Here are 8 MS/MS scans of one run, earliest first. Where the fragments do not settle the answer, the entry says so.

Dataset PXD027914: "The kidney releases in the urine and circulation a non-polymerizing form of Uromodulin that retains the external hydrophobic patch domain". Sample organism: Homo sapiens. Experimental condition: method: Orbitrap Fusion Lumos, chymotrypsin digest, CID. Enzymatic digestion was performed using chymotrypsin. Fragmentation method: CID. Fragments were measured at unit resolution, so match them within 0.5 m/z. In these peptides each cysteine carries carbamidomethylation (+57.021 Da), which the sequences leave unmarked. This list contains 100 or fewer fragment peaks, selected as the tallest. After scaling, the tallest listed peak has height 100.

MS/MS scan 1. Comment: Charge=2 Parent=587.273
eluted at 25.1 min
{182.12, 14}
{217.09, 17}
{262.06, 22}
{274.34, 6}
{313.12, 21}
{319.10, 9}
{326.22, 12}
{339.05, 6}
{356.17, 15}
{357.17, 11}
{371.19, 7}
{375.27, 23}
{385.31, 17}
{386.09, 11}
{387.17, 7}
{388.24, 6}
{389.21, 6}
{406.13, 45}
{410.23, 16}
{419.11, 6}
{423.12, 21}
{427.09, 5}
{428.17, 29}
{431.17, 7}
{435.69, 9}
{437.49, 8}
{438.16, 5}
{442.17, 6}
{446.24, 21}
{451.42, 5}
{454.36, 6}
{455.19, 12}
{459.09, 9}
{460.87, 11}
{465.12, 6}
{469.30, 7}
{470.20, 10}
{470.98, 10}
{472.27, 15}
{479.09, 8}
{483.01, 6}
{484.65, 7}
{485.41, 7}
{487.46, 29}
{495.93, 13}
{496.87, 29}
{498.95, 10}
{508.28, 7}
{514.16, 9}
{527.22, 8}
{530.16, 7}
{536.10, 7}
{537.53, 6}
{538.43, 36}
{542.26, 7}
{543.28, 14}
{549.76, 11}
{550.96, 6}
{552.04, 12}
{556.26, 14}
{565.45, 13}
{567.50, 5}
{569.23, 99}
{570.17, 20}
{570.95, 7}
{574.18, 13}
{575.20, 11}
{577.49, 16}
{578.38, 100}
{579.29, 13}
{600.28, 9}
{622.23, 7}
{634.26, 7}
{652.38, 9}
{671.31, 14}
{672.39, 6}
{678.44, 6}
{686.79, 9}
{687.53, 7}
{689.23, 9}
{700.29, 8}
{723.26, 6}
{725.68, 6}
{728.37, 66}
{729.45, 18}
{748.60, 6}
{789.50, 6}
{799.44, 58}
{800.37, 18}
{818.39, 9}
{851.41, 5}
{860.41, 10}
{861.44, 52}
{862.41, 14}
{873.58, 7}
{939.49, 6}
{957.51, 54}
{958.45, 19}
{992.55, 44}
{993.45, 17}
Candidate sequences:
* SEGTAGDSLSLH, probability 99%
Peak labels: b(2) at 217.09 | y(3) at 356.17 | b(4) at 375.27 | b(5)-H2O at 428.17 | b(5) at 446.24 | y(4) at 469.30 | y(5) at 556.26 | precursor-H2O^2 at 578.38 | b(7)-H2O at 600.28 | y(6) at 671.31 | y(6) iso1 at 672.39 | y(7) at 728.37 | y(7) iso1 at 729.45 | y(8) at 799.44 | b(9) at 818.39 | y(10)-H2O at 939.49 | y(10) at 957.51 | y(10) iso1 at 958.45

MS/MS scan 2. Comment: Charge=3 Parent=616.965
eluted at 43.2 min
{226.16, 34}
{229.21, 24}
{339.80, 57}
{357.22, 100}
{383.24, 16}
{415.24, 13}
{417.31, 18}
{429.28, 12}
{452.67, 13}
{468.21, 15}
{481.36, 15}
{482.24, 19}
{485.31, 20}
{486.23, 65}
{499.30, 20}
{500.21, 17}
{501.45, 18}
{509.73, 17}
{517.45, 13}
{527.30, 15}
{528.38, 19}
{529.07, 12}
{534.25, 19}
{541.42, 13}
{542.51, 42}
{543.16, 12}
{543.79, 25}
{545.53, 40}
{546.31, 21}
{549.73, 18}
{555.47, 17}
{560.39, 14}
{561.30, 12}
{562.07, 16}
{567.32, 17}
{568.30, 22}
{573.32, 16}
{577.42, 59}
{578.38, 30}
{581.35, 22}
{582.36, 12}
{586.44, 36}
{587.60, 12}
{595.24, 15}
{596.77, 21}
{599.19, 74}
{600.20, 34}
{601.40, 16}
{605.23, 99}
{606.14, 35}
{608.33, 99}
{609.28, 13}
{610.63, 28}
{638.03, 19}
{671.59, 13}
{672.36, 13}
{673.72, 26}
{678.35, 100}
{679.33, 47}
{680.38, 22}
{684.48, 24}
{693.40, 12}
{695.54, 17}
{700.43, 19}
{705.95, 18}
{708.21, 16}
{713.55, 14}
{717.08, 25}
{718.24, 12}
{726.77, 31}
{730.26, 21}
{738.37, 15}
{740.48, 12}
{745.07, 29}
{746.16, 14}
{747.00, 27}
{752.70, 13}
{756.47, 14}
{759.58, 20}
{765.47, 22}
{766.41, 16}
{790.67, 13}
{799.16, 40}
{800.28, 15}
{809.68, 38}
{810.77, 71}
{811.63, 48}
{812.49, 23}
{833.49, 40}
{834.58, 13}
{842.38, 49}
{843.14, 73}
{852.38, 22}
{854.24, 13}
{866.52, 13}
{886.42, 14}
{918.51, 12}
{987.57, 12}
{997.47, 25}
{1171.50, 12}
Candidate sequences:
* ACEVTHQ(deam)GLSSPVTKSF, probability 95%
Peak labels: y(6)^2 at 339.80 | y(4) at 482.24 | b(9)^2 at 499.30 | b(10)^2 at 542.51 | b(11)-H2O^2 at 577.42 | y(5) at 581.35 | b(11)^2 at 586.44 | y(6) at 678.35 | y(6) iso1 at 679.33 | b(13)^2 at 684.48 | y(13)^2 at 695.54 | y(14)^2 at 745.07 | y(7) at 765.47 | b(15)^2 at 799.16 | y(15)^2 at 809.68 | b(16)^2 at 842.38 | y(8) at 852.38 | b(9) at 997.47 | b(11) at 1171.50

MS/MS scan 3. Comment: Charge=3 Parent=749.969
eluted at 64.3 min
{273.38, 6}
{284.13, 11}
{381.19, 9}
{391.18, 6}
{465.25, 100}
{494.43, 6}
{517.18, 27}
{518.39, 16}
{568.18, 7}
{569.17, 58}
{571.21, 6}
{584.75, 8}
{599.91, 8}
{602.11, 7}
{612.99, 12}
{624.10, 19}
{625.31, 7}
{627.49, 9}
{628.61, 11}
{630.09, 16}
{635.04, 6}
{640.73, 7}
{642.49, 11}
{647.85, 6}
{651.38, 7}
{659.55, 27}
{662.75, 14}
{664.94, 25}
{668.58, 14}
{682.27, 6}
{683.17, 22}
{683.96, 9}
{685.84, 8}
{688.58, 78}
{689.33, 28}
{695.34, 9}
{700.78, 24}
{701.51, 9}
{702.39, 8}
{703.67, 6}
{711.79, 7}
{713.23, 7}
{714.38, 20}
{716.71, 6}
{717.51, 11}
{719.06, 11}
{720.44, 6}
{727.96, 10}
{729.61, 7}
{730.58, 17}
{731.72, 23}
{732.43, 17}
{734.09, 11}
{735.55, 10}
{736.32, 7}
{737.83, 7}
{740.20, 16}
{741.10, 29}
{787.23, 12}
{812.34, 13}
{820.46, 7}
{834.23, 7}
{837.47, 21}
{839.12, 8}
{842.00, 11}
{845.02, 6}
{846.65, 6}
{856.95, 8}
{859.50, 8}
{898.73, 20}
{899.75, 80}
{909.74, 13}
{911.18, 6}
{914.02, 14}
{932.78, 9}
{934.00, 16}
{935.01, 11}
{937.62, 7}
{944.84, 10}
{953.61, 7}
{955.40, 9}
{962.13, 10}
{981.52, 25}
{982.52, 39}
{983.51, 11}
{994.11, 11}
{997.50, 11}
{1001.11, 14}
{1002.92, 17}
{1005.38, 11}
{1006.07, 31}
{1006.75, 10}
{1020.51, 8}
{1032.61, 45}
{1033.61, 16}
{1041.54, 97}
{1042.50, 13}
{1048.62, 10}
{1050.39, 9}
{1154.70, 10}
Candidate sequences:
* CVGMSKYQ(deam)EDTCYGDAGSAF picked at isotope +1, probability 60%
* CVGMSKYQEDTCYGDAGSAF picked at isotope +2, probability 10%
* another sequence or form, probability 30%
Peak labels, taking the likeliest candidate: y(4) at 381.19 | b(5)-H2O at 517.18 | y(7) at 624.10 | y(8) at 787.23 | b(13)^2 at 812.34 | y(15)^2 at 856.95 | b(15)^2 at 898.73 | b(16)^2 at 934.00 | b(8) at 955.40 | b(18)^2 at 1006.07 | b(19)-H2O^2 at 1032.61 | b(19)^2 at 1041.54

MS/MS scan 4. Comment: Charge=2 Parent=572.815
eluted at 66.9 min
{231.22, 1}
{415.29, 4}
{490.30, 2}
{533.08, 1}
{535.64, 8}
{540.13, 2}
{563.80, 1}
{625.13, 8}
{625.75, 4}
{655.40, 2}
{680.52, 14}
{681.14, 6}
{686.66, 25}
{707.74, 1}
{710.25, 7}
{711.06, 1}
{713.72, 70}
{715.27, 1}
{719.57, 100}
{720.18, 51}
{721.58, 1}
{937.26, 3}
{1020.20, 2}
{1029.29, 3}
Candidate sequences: no peptide assigned

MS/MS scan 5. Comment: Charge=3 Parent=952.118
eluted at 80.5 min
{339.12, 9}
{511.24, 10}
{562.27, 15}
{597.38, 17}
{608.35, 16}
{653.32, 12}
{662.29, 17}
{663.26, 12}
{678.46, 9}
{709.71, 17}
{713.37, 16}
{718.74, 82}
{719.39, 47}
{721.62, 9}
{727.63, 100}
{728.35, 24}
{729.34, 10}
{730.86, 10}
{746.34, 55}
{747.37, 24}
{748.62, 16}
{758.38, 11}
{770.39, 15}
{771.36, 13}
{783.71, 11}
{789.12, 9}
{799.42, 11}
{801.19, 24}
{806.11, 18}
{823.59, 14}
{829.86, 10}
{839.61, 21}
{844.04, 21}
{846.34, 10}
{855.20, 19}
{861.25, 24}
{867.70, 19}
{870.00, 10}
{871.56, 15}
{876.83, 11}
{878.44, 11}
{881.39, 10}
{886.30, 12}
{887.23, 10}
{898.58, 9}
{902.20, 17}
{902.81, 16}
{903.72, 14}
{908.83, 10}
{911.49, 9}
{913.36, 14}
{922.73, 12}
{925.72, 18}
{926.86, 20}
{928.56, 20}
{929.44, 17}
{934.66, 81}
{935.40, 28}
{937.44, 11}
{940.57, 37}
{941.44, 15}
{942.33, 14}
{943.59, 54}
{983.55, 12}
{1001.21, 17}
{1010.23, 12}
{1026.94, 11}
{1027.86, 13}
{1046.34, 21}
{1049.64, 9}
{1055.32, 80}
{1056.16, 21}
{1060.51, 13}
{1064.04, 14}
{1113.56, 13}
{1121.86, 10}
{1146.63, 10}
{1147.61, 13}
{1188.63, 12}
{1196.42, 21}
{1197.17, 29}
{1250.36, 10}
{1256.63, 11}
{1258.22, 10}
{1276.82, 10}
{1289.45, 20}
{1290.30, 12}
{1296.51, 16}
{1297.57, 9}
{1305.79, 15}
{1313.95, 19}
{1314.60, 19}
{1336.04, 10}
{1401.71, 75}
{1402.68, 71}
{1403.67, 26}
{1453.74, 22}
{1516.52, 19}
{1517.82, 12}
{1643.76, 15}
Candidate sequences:
* VTHPGYDTGNGIQLPGTSGQQPSVGQQM, probability 90%
Peak labels: y(5) at 562.27 | b(14)^2 at 727.63 | y(7)-H2O at 728.35 | y(7)-H2O iso1 at 729.34 | y(7) at 746.34 | y(7) iso1 at 747.37 | b(7) at 770.39 | b(17)^2 at 855.20 | b(8) at 871.56 | b(18)^2 at 898.58 | b(9) at 928.56 | b(21)^2 at 1055.32 | y(11) at 1146.63 | b(26)^2 at 1289.45 | y(14) at 1401.71 | y(14) iso1 at 1402.68 | b(14) at 1453.74

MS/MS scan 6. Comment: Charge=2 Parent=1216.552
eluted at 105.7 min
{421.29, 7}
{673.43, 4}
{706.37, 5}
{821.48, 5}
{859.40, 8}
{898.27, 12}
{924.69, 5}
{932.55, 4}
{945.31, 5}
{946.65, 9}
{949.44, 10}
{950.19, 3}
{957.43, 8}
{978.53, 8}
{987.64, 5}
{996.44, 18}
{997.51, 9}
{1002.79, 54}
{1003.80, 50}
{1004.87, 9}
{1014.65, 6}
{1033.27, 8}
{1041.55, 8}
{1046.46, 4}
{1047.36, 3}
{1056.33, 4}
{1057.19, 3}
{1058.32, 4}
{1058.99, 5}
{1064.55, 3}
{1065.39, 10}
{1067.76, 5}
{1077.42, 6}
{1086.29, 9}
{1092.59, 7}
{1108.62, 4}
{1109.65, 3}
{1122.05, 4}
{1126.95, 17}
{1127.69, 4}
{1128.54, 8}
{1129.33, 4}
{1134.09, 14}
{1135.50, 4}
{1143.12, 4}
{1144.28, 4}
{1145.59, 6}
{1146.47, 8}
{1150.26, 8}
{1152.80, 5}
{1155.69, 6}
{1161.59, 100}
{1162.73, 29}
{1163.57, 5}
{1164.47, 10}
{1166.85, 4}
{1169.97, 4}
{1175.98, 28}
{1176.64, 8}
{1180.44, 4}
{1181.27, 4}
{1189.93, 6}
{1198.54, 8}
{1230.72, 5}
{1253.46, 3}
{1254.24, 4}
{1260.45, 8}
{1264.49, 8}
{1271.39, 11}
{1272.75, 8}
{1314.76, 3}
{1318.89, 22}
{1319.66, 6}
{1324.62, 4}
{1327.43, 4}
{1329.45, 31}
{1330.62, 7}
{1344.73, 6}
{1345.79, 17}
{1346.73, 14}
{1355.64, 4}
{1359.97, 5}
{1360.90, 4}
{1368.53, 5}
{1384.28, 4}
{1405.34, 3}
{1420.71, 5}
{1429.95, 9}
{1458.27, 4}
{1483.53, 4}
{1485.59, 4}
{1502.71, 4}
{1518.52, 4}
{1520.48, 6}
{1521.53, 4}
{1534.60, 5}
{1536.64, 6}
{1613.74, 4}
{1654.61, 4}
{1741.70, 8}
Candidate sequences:
* TFQQN(deam)ASSM(ox)CVPDQDTAIRVF, probability 55%
* TFQQ(deam)NASSM(ox)CVPDQDTAIRVF, probability 25%
* TFQ(deam)QNASSM(ox)CVPDQDTAIRVF, probability 20%
Peak labels, taking the likeliest candidate: y(3) at 421.29 | y(6) at 706.37 | y(7) at 821.48 | y(8) at 949.44 | y(9)-H2O at 1046.46 | y(9) at 1064.55 | b(20)^2 at 1134.09 | y(10) at 1161.59 | y(10) iso1 at 1162.73 | b(11)-H2O at 1253.46 | y(11) at 1260.45 | b(11) at 1271.39 | b(12) at 1368.53 | y(12) at 1420.71 | b(13) at 1483.53 | y(14) at 1654.61 | y(15) at 1741.70

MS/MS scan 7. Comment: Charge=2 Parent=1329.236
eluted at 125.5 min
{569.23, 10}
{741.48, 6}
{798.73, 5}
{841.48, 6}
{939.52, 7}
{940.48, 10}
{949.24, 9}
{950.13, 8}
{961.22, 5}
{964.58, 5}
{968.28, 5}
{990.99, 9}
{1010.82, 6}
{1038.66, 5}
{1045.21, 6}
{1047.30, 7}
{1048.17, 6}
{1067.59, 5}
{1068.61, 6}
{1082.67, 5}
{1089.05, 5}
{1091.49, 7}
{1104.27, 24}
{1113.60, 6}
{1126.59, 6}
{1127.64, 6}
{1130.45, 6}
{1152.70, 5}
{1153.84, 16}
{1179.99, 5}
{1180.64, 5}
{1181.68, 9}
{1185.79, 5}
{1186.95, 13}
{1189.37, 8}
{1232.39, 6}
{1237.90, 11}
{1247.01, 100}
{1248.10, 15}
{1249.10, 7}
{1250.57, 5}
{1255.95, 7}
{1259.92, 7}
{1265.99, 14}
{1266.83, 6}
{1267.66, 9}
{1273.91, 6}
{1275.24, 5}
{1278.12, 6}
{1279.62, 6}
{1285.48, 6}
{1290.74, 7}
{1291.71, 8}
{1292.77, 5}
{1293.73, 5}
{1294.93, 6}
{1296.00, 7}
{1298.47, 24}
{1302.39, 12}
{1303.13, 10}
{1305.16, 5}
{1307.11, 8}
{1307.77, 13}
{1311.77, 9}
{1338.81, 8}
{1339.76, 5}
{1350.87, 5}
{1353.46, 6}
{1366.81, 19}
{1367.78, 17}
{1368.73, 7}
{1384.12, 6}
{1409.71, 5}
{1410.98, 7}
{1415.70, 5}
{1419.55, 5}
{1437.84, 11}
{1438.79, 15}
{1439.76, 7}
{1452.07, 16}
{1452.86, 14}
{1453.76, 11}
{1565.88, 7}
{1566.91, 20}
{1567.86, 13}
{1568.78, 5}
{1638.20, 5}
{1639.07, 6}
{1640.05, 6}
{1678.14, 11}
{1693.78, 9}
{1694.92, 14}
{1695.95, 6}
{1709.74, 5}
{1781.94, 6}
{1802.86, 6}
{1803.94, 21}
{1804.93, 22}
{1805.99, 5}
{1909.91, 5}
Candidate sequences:
* TALPVSVADGRISVAQ(deam)GASKALLVADF, probability 90%
Peak labels: b(6) at 569.23 | y(21)^2 at 1045.21 | b(11) at 1067.59 | y(11) at 1091.49 | b(23)^2 at 1104.27 | a(12) at 1152.70 | b(24)^2 at 1153.84 | b(12) at 1180.64 | y(24)^2 at 1186.95 | b(26)^2 at 1247.01 | b(13) at 1267.66 | y(13) at 1291.71 | y(13) iso1 at 1292.77 | a(14) at 1338.81 | b(14) at 1366.81 | b(14) iso1 at 1367.78 | b(15) at 1437.84 | b(16) at 1566.91 | b(16) iso1 at 1567.86 | b(18) at 1694.92 | b(18) iso1 at 1695.95 | b(19) at 1781.94 | y(18) at 1803.94 | y(18) iso1 at 1804.93

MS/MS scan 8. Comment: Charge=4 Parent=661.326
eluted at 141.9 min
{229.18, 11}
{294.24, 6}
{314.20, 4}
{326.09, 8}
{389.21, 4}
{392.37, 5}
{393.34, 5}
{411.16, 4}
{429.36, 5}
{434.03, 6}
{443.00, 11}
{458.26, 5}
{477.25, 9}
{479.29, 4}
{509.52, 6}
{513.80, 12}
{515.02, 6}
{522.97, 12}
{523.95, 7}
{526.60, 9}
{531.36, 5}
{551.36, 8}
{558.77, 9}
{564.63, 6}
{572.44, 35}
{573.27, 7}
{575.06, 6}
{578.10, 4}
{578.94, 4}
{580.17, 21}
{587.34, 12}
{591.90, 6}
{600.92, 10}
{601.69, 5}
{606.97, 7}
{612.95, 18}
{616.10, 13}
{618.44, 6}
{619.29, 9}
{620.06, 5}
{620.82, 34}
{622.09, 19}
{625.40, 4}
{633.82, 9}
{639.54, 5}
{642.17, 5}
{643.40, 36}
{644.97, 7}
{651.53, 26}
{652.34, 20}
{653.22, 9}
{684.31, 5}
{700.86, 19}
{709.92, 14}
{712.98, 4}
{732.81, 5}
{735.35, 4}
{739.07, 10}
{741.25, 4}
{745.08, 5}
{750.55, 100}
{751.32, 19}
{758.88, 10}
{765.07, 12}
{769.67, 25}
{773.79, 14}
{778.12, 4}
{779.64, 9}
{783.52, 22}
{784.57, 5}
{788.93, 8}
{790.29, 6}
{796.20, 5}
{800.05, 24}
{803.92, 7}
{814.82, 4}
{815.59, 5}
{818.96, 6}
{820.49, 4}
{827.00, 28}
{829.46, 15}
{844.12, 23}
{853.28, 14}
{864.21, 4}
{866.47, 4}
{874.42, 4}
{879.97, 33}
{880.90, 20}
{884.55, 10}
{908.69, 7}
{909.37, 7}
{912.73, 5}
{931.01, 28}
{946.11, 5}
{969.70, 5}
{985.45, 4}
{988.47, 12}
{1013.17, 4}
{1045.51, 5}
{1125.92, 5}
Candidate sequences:
* ISRTPEVTCVVVDVSHEDPEVQF, probability 99%
Peak labels: y(2) at 294.24 | y(3) at 393.34 | b(8)^2 at 443.00 | b(4) at 458.26 | b(9)^2 at 522.97 | b(10)^2 at 572.44 | b(11)-H2O^2 at 612.95 | y(5) at 619.29 | b(11)^2 at 622.09 | y(11)^2 at 651.53 | b(6) at 684.31 | y(12)^2 at 700.86 | y(13)^2 at 750.55 | b(7) at 783.52 | b(7) iso1 at 784.57 | y(14)^2 at 800.05 | b(8)-H2O at 866.47 | y(15)^2 at 879.97 | b(8) at 884.55